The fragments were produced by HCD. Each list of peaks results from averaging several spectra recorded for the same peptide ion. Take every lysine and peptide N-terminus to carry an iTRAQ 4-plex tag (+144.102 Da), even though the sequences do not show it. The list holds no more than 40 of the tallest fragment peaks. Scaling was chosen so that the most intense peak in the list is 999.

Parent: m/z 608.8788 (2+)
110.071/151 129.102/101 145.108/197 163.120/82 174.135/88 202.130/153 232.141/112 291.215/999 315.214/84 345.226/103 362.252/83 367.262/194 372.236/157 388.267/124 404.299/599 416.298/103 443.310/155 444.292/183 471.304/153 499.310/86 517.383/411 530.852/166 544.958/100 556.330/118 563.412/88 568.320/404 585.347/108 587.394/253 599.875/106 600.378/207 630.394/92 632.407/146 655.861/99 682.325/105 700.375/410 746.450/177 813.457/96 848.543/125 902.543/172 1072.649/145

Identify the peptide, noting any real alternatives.
  GIGVNDLLK	confident, 99%

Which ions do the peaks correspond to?
y1 at 291.215, y2 at 404.299, y3 at 517.383, y4 at 632.407, y5 at 746.450, y7 at 902.543, b1 at 202.130, b2 at 315.214, b3 at 372.236, b4 at 471.304, b5 at 585.347, b6 at 700.375, b7 at 813.457, y8-H2O^2 at 499.310, b5-NH3 at 568.320, a1 at 174.135, a4 at 443.310, prec-H2O^2 at 599.875, tag ion at 145.108

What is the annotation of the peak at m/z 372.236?
Peak at m/z 372.236, assigned b3: the first 3 residues (GIG), charge 1+.